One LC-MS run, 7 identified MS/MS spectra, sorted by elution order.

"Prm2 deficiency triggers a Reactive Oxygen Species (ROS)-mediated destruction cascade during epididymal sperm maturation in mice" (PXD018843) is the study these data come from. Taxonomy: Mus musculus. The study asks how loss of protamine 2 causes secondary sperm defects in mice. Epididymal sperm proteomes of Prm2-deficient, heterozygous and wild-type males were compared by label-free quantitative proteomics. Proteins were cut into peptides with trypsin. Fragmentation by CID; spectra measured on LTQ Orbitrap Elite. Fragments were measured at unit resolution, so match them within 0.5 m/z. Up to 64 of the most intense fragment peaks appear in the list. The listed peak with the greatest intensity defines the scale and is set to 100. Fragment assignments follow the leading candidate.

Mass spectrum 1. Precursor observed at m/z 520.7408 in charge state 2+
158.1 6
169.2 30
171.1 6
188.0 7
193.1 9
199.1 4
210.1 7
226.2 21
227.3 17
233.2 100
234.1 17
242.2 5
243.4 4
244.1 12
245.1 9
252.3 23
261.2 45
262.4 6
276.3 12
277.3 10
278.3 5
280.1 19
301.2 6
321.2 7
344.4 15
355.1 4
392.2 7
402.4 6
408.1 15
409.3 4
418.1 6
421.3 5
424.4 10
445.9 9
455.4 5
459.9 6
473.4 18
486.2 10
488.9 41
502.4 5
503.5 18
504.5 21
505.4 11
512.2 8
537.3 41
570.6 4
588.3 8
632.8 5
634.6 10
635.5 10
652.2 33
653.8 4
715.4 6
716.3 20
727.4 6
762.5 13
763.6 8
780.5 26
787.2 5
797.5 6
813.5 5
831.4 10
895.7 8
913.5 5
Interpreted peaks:
408.1	y3 +M[Oxidation]NK
537.3	y4 +E
652.2	y5 +D
504.5	b4
233.2	a2
261.2	y2 or b2
762.5	b6-H2O or y6-H2O
780.5	y6 or b6
409.3	y3 isotope
Best candidate: M[Oxidation]LKDEM[Oxidation]NK [highly likely, 95%]
Intensity explained: 35% | Backbone bonds with an ion: 3 of 7 | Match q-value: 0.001 | From protein: Outer dense fiber protein 2 (Odf2, A3KGV1) | Species: Mus musculus | Order taken from the database: M1-K3, M6-K8

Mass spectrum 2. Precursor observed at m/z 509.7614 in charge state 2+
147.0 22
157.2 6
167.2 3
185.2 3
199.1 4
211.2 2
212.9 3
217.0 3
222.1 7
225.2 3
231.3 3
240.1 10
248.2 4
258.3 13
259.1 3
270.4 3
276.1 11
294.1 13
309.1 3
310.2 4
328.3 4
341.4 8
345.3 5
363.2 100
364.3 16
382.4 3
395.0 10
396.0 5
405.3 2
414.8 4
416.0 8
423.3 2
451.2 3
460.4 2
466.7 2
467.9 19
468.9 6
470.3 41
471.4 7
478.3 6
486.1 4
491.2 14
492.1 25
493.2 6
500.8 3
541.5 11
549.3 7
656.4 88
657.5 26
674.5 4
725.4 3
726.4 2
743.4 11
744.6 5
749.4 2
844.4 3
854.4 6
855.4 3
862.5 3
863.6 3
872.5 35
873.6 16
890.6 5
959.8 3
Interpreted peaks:
147.0	y1 +K
276.1	y2 +E
363.2	y3 +S
478.3	y4 +D
240.1	y4++
549.3	y5 +A
749.4	y7 +AE
862.5	y8 +L
270.4	b2 +RL
341.4	b3 +A
470.3	b4 +E
541.5	b5 +A
656.4	b6 +D
743.4	b7 +S
872.5	b8 +E
258.3	y2-H2O
345.3	y3-H2O
725.4	b7-H2O
854.4	b8-H2O
500.8	prec-H2O++
364.3	y3 isotope
471.4	b4 isotope
657.5	b6 isotope
873.6	b8 isotope
Best candidate: RLAEADSEK [almost certain, 99%]
Intensity explained: 69% | Backbone bonds with an ion: 8 of 8 | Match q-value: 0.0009 | Order taken from the database: none

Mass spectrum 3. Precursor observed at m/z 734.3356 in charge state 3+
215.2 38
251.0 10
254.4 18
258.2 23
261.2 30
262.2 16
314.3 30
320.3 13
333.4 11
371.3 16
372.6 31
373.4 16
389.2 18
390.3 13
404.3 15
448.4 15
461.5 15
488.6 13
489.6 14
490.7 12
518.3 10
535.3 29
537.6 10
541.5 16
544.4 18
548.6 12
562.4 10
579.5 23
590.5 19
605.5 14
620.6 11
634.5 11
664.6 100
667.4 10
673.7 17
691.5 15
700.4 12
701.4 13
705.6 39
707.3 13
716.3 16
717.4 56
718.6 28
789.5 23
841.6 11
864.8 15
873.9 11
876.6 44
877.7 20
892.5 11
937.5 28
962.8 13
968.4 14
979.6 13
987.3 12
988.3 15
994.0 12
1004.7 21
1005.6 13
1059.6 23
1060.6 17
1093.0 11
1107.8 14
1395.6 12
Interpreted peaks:
404.3	y3 +QEK
461.5	y4 +G
590.5	y5 +E
789.5	y7 +AQ
876.6	y8 +S
1004.7	y9 +Q
994.0	y17++
215.2	b2 +TL
314.3	b3 +V
548.6	b5 +SM[Oxidation]
937.5	b8 +HHD
707.3	b12++
258.2	y2-H2O
700.4	y6-H2O
701.4	y6-NH3
667.4	b6-H2O
877.7	y8 isotope
1005.6	y9 isotope
Best candidate: TLVSM[Oxidation]HHDLM[Oxidation]QSAQEGQEK [almost certain, 99%]
Intensity explained: 30% | Backbone bonds with an ion: 10 of 18 | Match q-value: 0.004 | From protein: Coiled-coil domain-containing protein 42 (Ccdc42, Q5SV66) | Species: Mus musculus | Order taken from the database: T1-L2, S4-M5, H6-D8, L9-M10, A13-Q14, Q17-K19

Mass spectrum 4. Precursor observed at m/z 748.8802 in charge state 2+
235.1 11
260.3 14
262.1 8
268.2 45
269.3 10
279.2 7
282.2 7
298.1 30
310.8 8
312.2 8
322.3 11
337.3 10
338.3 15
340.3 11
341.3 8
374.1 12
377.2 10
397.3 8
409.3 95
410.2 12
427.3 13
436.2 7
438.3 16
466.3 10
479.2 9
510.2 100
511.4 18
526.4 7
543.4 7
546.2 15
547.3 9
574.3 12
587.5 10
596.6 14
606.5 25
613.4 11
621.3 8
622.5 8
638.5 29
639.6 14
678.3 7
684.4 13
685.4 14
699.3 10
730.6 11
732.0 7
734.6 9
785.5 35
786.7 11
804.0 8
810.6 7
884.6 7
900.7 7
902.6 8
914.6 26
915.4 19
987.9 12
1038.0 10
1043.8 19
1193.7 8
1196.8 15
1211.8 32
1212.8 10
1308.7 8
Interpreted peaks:
312.2	y2 +HR
409.3	y3 +P
510.2	y4 +T
638.5	y5 +Q
785.5	y6 +F
914.6	y7 +E
1043.8	y8 +E
1211.8	y10 +PA
606.5	y10++
621.3	y5-NH3
1193.7	y10-H2O
268.2	b3-H2O
436.2	b5-H2O
410.2	y3 isotope
511.4	y4 isotope
639.6	y5 isotope
786.7	y6 isotope
915.4	y7 isotope
1212.8	y10 isotope
Best candidate: VSVPAEEFQTPHR [almost certain, 99%]
Intensity explained: 52% | Backbone bonds with an ion: 8 of 12 | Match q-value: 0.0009 | Order taken from the database: V1-V3, P4-A5, H12-R13

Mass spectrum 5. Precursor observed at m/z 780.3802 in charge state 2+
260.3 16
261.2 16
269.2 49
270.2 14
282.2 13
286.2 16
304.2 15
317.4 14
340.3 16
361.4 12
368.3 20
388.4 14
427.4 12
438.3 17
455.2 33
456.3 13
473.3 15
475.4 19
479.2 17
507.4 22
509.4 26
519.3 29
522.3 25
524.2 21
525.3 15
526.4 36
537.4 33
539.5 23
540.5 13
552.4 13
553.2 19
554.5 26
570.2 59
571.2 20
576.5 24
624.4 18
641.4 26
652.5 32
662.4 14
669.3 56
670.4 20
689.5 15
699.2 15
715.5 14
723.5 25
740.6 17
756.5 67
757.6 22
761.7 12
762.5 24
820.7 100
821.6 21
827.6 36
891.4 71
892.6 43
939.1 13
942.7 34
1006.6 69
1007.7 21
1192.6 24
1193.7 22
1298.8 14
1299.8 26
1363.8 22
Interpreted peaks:
260.3	y2 +LK
317.4	y3 +G
388.4	y4 +A
475.4	y5 +S
576.5	y6 +T
723.5	y7 +M[Oxidation]
820.7	y8 +P
891.4	y9 +A
1006.6	y10 +D
1192.6	y11 +W
1363.8	y13 +GN
368.3	b4
554.5	b5 +W
669.3	b6 +D
740.6	b7 +A
537.4	b5-NH3
652.5	b6-NH3
340.3	a4
526.4	a5
641.4	a6
670.4	b6 isotope
821.6	y8 isotope
892.6	y9 isotope
1007.7	y10 isotope
1193.7	y11 isotope
Best candidate: VPGNWDAPM[Oxidation]TSAGLK [almost certain, 99%]
Intensity explained: 48% | Backbone bonds with an ion: 11 of 14 | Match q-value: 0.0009 | From protein: DnaJ homolog subfamily B member 6 (Dnajb6, O54946) | Species: Mus musculus | Order taken from the database: V1-P2, G3-N4, L14-K15

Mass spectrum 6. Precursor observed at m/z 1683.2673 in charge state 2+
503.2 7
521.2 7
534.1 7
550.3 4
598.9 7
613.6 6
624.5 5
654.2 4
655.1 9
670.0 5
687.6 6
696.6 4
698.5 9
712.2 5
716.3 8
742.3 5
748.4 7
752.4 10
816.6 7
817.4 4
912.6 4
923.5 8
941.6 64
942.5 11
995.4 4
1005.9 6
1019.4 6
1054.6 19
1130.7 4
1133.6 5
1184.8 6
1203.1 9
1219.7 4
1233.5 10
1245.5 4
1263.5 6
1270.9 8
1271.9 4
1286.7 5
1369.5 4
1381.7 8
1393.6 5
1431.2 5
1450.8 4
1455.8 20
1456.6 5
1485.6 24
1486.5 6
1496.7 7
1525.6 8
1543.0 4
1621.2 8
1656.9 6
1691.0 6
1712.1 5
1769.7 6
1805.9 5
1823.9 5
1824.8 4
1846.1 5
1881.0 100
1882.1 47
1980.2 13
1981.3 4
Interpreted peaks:
941.6	y9
1054.6	y10 +I
1455.8	y14
1881.0	y18
1980.2	y19 +V
752.4	b7
1485.6	b14
1823.9	b17 +PQL
923.5	y9-H2O
1381.7	y13-NH3
1369.5	b13-NH3
1805.9	b17-H2O
942.5	y9 isotope
1456.6	y14 isotope
1486.5	b14 isotope
1824.8	b17 isotope
1882.1	y18 isotope
1981.3	y19 isotope
Best candidate: TTSTM[Oxidation]DVSTDSEDVPQLSGQSEIPSAEDLPGR [highly likely, 90%]
Intensity explained: 57% | Backbone bonds with an ion: 7 of 31 | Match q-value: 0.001 | From protein: Sperm equatorial segment protein 1 (Spesp1, Q9D5A0) | Species: Mus musculus | Order taken from the database: T1-V7, S8-D13, P15-L17, G19-E22, P24-R32

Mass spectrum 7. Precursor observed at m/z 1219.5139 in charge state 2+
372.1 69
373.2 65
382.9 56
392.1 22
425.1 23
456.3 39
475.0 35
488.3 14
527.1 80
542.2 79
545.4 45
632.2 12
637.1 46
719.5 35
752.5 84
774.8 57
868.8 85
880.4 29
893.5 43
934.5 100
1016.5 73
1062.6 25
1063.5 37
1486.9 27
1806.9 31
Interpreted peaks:
752.5	y6
1062.6	y8 +YF
1806.9	y15
545.4	b5
632.2	b6 +S
719.5	b7 +S
934.5	b9 +SQ
1486.9	y12-H2O
456.3	b4-H2O
Best candidate: [Gln->pyro-Glu]-QM[Oxidation]NTASSSQPTEDYFSQFNTR [highly likely, 90%]
Intensity explained: 33% | Backbone bonds with an ion: 6 of 20 | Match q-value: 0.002 | From protein: RIB43A-like with coiled-coils protein 2 (Ribc2, Q9D4Q1) | Species: Mus musculus | Order taken from the database: Q1-A5, S8-Q9, P10-D13, Y14-F15, S16-R21